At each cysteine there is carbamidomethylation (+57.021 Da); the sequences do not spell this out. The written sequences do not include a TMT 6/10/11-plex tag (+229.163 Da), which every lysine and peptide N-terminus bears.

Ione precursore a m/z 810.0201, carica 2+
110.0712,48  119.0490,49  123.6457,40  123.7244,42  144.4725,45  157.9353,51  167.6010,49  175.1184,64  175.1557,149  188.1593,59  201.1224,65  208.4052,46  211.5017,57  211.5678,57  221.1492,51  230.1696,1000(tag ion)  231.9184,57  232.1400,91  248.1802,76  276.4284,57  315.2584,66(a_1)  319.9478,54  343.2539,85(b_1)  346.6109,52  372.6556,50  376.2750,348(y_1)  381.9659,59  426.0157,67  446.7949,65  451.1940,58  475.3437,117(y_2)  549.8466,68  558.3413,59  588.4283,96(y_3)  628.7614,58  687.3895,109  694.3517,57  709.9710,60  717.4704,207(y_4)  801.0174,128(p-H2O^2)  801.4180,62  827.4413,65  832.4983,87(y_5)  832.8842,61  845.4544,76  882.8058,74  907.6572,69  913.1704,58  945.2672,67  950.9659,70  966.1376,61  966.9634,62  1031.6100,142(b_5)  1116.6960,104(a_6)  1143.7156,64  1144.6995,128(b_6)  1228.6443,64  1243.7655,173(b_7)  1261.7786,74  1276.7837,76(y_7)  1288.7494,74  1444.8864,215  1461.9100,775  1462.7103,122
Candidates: {"LSKDELVK": "secure, 98%"}
Theoretical neutral mass: 1618.0274 Da; Intensity explained: 40%; Backbone bonds with an ion: 6 of 7; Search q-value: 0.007; Observed mass: 1618.026 Da

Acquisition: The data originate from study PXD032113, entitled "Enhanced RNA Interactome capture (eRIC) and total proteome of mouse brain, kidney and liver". Taxonomy: Mus musculus. Sample details: strain: C57BL/6J; genotype: wild type. For digestion, trypsin was used. Run on Orbitrap Fusion Lumos.